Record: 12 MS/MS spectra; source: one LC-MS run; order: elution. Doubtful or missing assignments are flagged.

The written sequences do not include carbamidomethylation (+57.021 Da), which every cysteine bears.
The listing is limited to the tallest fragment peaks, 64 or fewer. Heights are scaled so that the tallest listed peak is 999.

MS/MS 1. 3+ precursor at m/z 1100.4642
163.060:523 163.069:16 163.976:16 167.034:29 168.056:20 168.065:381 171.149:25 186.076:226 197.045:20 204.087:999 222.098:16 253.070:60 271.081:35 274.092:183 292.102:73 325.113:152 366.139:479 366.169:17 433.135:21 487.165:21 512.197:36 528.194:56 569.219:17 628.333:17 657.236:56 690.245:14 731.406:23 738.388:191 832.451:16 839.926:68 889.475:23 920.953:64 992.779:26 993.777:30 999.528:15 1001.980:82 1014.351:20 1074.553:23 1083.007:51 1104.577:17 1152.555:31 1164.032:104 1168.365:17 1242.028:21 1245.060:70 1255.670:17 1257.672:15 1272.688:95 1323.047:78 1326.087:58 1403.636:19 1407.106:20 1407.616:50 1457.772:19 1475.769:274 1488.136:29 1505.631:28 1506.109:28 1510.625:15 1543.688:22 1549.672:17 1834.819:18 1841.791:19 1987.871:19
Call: VVANGTGTQGQLK plus an N-glycan near 2027 Da; its composition is open (0.90)
Neutral mass: 3298.371 Da
Fragment matches: 168.065 is ox HexNAc-2H2O, 171.149 is a2, 186.076 is ox HexNAc-H2O, 204.087 is ox HexNAc, 366.139 is ox HexHexNAc, 528.194 is ox Hex2HexNAc, 731.406 is y7, 738.388 is Y1++, 832.451 is y8, 839.926 is Y2++, 889.475 is y9, 920.953 is Y3++, 1001.980 is Y4++, 1074.553 is y11, 1083.007 is Y5++, 1272.688 is Y0, 1475.769 is Y1

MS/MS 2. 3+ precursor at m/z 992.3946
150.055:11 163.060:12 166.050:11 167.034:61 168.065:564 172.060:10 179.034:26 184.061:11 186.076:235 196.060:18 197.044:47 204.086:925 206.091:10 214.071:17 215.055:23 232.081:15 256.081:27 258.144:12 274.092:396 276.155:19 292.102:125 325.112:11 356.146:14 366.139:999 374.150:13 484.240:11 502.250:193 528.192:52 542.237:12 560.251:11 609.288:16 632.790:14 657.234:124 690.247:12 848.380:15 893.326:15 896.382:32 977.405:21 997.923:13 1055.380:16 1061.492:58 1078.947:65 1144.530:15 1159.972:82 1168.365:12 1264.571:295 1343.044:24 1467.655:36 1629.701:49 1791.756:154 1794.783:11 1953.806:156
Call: VN[+1913.6770]CSVPEEK (0.90)
Elemental formula: C116H191N17O70S
Precursor mass error: -0.3 ppm
Neutral mass: 2974.162 Da
Residues the ladder does not order: V1-N2, S4-V5, P6-E7, E8-K9
Fragment matches: 168.065 is ox HexNAc-2H2O, 186.076 is ox HexNAc-H2O, 204.086 is ox HexNAc, 258.144 is y2-H2O, 274.092 is ox NeuAc-H2O, 276.155 is y2, 292.102 is ox NeuAc, 356.146 is PEE internal, 366.139 is ox HexHexNAc, 374.150 is b3, 484.240 is y4-H2O, 502.250 is y4, 528.192 is ox Hex2HexNAc, 542.237 is b5-H2O, 560.251 is b5, 632.790 is Y1++, 657.234 is ox HexHexNAcNeuAc, 848.380 is y7, 896.382 is Y4++, 977.405 is Y5++, 1061.492 is Y0, 1264.571 is Y1, 1467.655 is Y2, 1629.701 is Y3, 1791.756 is Y4, 1953.806 is Y5

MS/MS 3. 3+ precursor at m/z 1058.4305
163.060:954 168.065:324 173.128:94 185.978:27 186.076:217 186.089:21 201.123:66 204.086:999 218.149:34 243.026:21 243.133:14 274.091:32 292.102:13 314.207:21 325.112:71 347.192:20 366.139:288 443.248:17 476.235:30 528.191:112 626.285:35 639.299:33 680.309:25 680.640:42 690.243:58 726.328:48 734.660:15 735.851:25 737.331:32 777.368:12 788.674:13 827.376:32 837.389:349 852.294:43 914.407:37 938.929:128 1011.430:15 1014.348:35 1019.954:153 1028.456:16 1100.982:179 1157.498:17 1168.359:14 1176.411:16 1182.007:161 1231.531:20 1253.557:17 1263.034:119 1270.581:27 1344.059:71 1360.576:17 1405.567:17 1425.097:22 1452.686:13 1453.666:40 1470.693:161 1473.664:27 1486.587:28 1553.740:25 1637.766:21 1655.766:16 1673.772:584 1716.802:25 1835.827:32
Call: TVLENSTSYEEAK with an N-glycan of about 1703 Da, composition not settled (0.90)
Neutral mass: 3172.270 Da
Fragment matches: 168.065 is ox HexNAc-2H2O, 173.128 is a2, 186.076 is ox HexNAc-H2O, 201.123 is b2, 204.086 is ox HexNAc, 218.149 is y2, 243.133 is LE internal, 314.207 is b3, 347.192 is y3, 366.139 is ox HexHexNAc, 443.248 is b4, 476.235 is y4, 528.191 is ox Hex2HexNAc, 626.285 is Y2+++, 639.299 is y5, 680.309 is Y3+++, 680.640 is Y3+++ isotope, 726.328 is y6, 735.851 is Y0++, 827.376 is y7, 837.389 is Y1++, 914.407 is y8, 938.929 is Y2++, 1011.430 is y9-NH3, 1019.954 is Y3++, 1028.456 is y9, 1100.982 is Y4++, 1157.498 is y10, 1182.007 is Y5++, 1253.557 is b11, 1270.581 is y11, 1470.693 is Y0, 1673.772 is Y1

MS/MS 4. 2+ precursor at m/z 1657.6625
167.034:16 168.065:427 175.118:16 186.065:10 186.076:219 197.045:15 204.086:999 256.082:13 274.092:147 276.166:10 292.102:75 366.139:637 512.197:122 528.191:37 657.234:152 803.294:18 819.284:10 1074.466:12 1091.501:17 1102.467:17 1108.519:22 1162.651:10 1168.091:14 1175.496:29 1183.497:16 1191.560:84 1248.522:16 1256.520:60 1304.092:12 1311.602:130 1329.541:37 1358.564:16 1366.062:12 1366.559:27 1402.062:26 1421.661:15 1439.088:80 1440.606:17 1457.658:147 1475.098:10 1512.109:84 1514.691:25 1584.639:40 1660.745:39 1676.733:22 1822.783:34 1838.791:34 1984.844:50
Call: GCMANVTVTR plus an N-glycan near 2206 Da; its composition is open (0.90)
Neutral mass: 3313.310 Da
Fragment matches: 168.065 is ox HexNAc-2H2O, 175.118 is y1, 186.076 is ox HexNAc-H2O, 204.086 is ox HexNAc, 274.092 is ox NeuAc-H2O, 276.166 is y2, 292.102 is ox NeuAc, 366.139 is ox HexHexNAc, 512.197 is ox HexHexNAcFuc, 528.191 is ox Hex2HexNAc, 657.234 is ox HexHexNAcNeuAc, 1108.519 is Y0, 1311.602 is Y1, 1457.658 is Y1+Fuc, 1514.691 is Y2, 1660.745 is Y2+Fuc, 1676.733 is Y3, 1838.791 is Y4

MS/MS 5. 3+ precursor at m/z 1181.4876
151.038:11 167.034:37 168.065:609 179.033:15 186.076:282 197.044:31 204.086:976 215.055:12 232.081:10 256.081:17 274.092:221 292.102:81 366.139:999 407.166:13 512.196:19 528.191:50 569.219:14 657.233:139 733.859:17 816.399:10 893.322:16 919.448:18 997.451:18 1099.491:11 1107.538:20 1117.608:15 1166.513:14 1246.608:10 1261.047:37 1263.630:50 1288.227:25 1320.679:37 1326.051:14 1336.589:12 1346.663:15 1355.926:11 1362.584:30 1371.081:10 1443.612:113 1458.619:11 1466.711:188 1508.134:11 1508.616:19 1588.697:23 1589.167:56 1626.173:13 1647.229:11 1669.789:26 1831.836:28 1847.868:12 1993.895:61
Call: unknown
Neutral mass: 3541.441 Da

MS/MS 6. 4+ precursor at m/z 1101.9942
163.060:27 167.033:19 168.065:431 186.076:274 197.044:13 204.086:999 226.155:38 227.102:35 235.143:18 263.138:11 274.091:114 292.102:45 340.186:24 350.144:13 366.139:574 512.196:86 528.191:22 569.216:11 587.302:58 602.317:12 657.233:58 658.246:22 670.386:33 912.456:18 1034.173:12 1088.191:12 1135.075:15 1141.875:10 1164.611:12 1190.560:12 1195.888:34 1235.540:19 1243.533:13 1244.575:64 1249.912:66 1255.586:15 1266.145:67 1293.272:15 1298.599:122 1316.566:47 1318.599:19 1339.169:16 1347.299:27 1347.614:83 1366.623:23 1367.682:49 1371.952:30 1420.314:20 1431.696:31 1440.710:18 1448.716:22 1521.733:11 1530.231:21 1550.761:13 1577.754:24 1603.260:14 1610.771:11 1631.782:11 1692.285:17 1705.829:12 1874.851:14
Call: no peptide assigned
Neutral mass: 4403.948 Da

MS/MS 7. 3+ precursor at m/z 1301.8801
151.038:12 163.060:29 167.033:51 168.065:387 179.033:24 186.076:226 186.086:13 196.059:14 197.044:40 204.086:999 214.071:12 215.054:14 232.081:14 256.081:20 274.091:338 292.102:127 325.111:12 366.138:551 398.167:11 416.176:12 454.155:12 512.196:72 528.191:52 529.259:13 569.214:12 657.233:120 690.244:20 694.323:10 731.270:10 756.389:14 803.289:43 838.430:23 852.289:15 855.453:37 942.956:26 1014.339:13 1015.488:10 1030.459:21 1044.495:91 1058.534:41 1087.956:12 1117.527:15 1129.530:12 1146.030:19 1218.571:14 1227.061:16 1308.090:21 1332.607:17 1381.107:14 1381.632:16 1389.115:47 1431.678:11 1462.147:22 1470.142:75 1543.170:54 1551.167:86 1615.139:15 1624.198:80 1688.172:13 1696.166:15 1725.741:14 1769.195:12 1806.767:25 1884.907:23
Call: GQTEIQVNCPPAVTEN[+2018.7084]K (0.90)
Elemental formula: C155H255N27O86S
Precursor mass error: +1.4 ppm
Neutral mass: 3902.618 Da
Residues the ladder does not order: G1-Q2, T3-E4, Q6-V7, P10-K17
Fragment matches: 168.065 is ox HexNAc-2H2O, 186.076 is ox HexNAc-H2O, 186.086 is b2, 204.086 is ox HexNAc, 274.091 is ox NeuAc-H2O, 292.102 is ox NeuAc, 366.138 is ox HexHexNAc, 398.167 is b4-H2O, 416.176 is b4, 512.196 is ox HexHexNAcFuc, 528.191 is ox Hex2HexNAc, 529.259 is b5, 657.233 is ox HexHexNAcNeuAc, 756.389 is b7, 838.430 is y8-NH3, 855.453 is y8, 942.956 is Y0++, 1015.488 is y9, 1030.459 is b9, 1044.495 is Y1++, 1117.527 is Y1+Fuc++, 1129.530 is y10, 1146.030 is Y2++, 1227.061 is Y3++, 1308.090 is Y4++, 1389.115 is Y5++, 1884.907 is Y0

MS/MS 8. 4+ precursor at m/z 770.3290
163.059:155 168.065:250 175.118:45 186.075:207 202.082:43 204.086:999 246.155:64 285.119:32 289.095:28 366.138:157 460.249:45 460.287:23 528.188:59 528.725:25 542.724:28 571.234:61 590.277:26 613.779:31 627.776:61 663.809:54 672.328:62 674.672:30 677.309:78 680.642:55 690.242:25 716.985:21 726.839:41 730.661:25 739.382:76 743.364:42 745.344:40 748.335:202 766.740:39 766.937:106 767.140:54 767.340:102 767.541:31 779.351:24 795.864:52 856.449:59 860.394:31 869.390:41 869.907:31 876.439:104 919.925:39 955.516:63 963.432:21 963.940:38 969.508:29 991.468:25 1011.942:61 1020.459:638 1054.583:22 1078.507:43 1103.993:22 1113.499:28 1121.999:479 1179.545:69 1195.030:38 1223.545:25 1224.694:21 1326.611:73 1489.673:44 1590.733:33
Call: N[+1038.3751]STFTYFTSDHGGHLEAR (0.90)
Elemental formula: C129H192N28O59
Precursor mass error: -0.5 ppm
Neutral mass: 3077.287 Da
Residues the ladder does not order: G12-E16
Fragment matches: 168.065 is ox HexNAc-2H2O, 175.118 is y1, 186.075 is ox HexNAc-H2O, 202.082 is b2, 204.086 is ox HexNAc, 246.155 is y2, 285.119 is b3-H2O, 366.138 is ox HexHexNAc, 528.188 is ox Hex2HexNAc, 590.277 is y11++, 663.809 is y12++, 680.642 is Y0+++, 739.382 is y7, 745.344 is y13++, 748.335 is Y1+++, 795.864 is y14++, 860.394 is y15-H2O++, 869.390 is y15++, 876.439 is y8, 919.925 is y16++, 963.432 is y17++, 963.940 is y17++ isotope, 991.468 is y9, 1020.459 is Y0++, 1078.507 is y10, 1121.999 is Y1++, 1179.545 is y11, 1195.030 is Y1+Fuc++, 1223.545 is Y2++, 1326.611 is y12, 1489.673 is y13, 1590.733 is y14

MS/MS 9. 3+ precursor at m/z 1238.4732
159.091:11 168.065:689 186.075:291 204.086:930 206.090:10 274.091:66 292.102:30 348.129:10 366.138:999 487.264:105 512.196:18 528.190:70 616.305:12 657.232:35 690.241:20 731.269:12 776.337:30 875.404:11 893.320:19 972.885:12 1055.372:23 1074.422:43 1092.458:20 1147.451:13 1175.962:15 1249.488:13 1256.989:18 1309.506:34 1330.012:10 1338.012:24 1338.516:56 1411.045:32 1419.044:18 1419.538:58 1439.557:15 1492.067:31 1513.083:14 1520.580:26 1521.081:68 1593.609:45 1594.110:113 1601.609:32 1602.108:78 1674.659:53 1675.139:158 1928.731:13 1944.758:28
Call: GNFSTEGCGCVCEPGWK with an N-glycan of about 1769 Da, composition not settled (0.90)
Neutral mass: 3712.398 Da
Fragment matches: 159.091 is imm. W, 168.065 is ox HexNAc-2H2O, 186.075 is ox HexNAc-H2O, 204.086 is ox HexNAc, 366.138 is ox HexHexNAc, 487.264 is y4, 512.196 is ox HexHexNAcFuc, 528.190 is ox Hex2HexNAc, 616.305 is y5, 776.337 is y6, 875.404 is y7, 972.885 is Y0++, 1074.422 is Y1++, 1092.458 is y9, 1147.451 is Y1+Fuc++, 1175.962 is Y2++, 1256.989 is Y3++, 1309.506 is y11, 1338.012 is Y4++, 1338.516 is Y4++ isotope, 1419.044 is Y5++, 1419.538 is Y5++ isotope, 1944.758 is Y0

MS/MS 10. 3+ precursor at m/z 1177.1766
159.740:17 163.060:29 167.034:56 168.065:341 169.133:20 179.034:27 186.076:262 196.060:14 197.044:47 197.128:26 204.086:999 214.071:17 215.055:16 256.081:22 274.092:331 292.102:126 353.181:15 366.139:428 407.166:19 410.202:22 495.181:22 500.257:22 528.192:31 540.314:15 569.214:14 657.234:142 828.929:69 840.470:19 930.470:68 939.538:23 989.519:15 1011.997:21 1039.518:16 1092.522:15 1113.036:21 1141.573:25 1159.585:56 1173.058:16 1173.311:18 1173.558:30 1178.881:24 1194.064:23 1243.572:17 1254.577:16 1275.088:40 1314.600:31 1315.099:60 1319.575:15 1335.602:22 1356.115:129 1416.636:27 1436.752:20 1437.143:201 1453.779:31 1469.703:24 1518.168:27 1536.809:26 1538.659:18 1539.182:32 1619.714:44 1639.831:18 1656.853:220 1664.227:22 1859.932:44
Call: GN[+2075.7299]ETIVNLIHSTR (0.90)
Elemental formula: C140H233N25O79
Precursor mass error: +2.7 ppm
Neutral mass: 3528.508 Da
Residues the ladder does not order: G1-I5, N7-I9, H10-R13
Fragment matches: 168.065 is ox HexNAc-2H2O, 186.076 is ox HexNAc-H2O, 204.086 is ox HexNAc, 274.092 is ox NeuAc-H2O, 292.102 is ox NeuAc, 366.139 is ox HexHexNAc, 500.257 is y4, 528.192 is ox Hex2HexNAc, 657.234 is ox HexHexNAcNeuAc, 828.929 is Y1++, 840.470 is y7, 930.470 is Y2++, 939.538 is y8, 1092.522 is Y4++, 1173.558 is Y5++, 1453.779 is Y0, 1656.853 is Y1, 1859.932 is Y2

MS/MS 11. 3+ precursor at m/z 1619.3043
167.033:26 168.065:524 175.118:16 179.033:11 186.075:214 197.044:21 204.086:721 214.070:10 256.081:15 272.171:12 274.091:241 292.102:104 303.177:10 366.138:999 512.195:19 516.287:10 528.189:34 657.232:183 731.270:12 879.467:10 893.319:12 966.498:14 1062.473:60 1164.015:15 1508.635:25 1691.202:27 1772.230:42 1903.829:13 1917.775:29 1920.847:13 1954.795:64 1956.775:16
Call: QNQCFYNSSYLNVQR with an N-glycan of about 2935 Da, composition not settled (0.90)
Neutral mass: 4854.891 Da
Fragment matches: 168.065 is ox HexNAc-2H2O, 175.118 is y1, 186.075 is ox HexNAc-H2O, 204.086 is ox HexNAc, 274.091 is ox NeuAc-H2O, 292.102 is ox NeuAc, 303.177 is y2, 366.138 is ox HexHexNAc, 516.287 is y4, 528.189 is ox Hex2HexNAc, 657.232 is ox HexHexNAcNeuAc, 879.467 is y7, 966.498 is y8, 1062.473 is Y1++, 1164.015 is Y2++, 1920.847 is Y0

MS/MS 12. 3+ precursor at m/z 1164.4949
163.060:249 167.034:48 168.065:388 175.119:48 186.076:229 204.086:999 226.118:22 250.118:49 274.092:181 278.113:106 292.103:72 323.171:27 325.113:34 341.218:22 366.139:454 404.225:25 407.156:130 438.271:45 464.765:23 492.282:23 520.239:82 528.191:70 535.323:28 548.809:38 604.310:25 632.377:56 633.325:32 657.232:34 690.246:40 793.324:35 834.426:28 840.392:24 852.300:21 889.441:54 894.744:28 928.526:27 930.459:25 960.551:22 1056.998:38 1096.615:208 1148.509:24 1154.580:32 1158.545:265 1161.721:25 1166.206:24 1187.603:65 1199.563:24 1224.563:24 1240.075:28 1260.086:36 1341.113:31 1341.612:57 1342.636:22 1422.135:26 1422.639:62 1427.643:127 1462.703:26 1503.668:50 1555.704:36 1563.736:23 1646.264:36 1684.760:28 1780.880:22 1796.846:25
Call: NYEIIQQPMSYDNLTQR, glycosylated (about 1378 Da of glycan, composition uncertain) (0.90)
Neutral mass: 3490.463 Da
Fragment matches: 168.065 is ox HexNAc-2H2O, 175.119 is y1, 186.076 is ox HexNAc-H2O, 204.086 is ox HexNAc, 226.118 is QP internal, 250.118 is a2, 278.113 is b2, 366.139 is ox HexHexNAc, 404.225 is y3, 407.156 is b3, 520.239 is b4, 528.191 is ox Hex2HexNAc, 633.325 is b5, 840.392 is Y2+++, 889.441 is b7, 1056.998 is Y0++, 1158.545 is Y1++, 1224.563 is y10, 1260.086 is Y2++, 1341.113 is Y3++, 1341.612 is Y3++ isotope, 1422.135 is Y4++, 1422.639 is Y4++ isotope

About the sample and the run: The protease used was trypsin. Fragmentation by HCD.